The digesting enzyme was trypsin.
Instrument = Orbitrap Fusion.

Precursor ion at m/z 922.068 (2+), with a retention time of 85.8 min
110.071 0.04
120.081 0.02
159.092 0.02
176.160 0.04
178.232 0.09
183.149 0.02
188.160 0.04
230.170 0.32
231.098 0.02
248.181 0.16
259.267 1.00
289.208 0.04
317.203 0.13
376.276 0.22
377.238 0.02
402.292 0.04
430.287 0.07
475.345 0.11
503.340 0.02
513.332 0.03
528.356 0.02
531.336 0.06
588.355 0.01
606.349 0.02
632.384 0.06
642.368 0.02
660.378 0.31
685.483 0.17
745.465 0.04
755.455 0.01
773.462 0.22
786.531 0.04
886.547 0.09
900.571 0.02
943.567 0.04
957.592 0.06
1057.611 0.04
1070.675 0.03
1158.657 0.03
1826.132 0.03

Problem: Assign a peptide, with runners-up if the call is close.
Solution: (+229.16)-SITELIGNTPIVK(+229.16) (confidence 0.99)

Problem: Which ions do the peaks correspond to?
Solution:
mz,ion
230.170,tag ion
231.098,internal TE
289.208,a(1)
317.203,b(1)
376.276,y(1)
402.292,a(2)
430.287,b(2)
475.345,y(2)
503.340,a(3)
531.336,b(3)
632.384,a(4)
642.368,b(4)-H2O
660.378,b(4)
685.483,y(4)
745.465,a(5)
755.455,b(5)-H2O
773.462,b(5)
786.531,y(5)
886.547,b(6)
900.571,y(6)
943.567,b(7)
957.592,y(7)
1057.611,b(8)
1070.675,y(8)
1158.657,b(9)

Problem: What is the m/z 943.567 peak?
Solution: The signal at m/z 943.567 corresponds to b(7), namely the first 7 residues (SITELIG), charge 1+.

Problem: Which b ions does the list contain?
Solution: b1, b2, b3, b4, b5, b6, b7, b8 and b9.